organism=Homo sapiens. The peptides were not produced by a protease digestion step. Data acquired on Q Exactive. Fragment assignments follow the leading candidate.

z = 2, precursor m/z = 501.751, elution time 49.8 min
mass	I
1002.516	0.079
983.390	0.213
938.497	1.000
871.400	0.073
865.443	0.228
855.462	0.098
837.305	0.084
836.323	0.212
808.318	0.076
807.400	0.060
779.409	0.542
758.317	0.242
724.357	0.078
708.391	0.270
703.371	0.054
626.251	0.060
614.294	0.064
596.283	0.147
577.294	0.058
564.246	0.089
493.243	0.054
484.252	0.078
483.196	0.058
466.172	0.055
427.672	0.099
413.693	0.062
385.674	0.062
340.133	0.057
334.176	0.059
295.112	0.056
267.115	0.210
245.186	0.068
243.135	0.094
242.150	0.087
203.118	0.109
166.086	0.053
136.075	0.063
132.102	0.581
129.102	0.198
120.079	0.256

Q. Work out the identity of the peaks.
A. 132.102 [y1 +L]; 245.186 [y2 +L]; 708.391 [y6]; 855.462 [y7 +F]; 295.112 [b2 +M(+15.99)F]; 758.317 [b6]; 871.400 [b7 +L]; 807.400 [b7-CH4SO]; 267.115 [a2]; 493.243 [precursor-NH3++]; 334.176 [YGL internal]; 120.079 [immonium F]; 136.075 [immonium Y]

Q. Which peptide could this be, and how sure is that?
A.
1. M(+15.99)FDKYGLL (confidence 0.98)